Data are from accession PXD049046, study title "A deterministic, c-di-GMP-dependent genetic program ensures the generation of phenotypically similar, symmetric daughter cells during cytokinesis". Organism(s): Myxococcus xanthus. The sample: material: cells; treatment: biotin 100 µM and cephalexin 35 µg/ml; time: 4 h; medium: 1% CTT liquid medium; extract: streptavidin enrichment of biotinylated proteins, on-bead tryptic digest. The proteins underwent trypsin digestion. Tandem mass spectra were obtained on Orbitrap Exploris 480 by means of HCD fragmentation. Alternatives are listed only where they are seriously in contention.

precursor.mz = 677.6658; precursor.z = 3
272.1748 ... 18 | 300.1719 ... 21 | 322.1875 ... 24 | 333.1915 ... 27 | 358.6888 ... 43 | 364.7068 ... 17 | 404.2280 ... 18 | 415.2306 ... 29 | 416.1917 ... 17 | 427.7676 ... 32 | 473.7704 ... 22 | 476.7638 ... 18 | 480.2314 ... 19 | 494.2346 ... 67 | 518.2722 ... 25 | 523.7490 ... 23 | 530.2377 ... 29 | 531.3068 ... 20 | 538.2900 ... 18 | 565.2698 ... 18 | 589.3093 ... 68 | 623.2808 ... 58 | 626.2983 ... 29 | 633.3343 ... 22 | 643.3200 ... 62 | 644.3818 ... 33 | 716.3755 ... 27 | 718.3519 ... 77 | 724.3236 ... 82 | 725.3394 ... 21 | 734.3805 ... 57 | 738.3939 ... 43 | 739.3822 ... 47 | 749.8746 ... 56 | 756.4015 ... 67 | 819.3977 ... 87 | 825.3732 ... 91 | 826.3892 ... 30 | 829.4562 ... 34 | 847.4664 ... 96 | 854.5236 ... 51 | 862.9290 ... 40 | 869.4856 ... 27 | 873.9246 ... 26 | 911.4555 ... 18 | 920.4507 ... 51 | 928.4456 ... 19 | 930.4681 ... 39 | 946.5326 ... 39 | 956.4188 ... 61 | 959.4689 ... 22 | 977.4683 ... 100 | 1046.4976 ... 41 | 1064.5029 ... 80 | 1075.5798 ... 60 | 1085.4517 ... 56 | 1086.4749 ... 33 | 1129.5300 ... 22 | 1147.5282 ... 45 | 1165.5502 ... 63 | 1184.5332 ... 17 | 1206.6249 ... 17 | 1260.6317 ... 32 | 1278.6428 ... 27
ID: HPGLEVTLVEMTTEGDRF, secure
Molecular formula: C88H139N23O30S
Theoretical neutral mass: 2029.9779 Da
Error: -1.1 ppm
Intensity explained: 36%
Bonds covered: 10 of 17
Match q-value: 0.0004
Protein match: Porphobilinogen deaminase (hemC, Q1D8Z8)
Residues: 30-47
Precursor neutral mass: 2029.976 Da
Stretches of unproven order: H1-V6, G15-D16, R17-F18
Interpreted peaks:
- 322.19: y2 +RF
- 494.23: y4 +GD
- 623.28: y5 +E
- 724.32: y6 +T
- 825.37: y7 +T
- 956.42: y8 +M
- 1085.45: y9 +E
- 1184.53: y10 +V
- 633.33: b6
- 734.38: b7 +T
- 847.47: b8 +L
- 946.53: b9 +V
- 473.77: b9 2+
- 1075.58: b10 +E
- 538.29: b10 2+
- 1206.62: b11 +M
- 716.38: b7-H2O
- 358.69: b7-H2O 2+
- 829.46: b8-H2O
- 415.23: b8-H2O 2+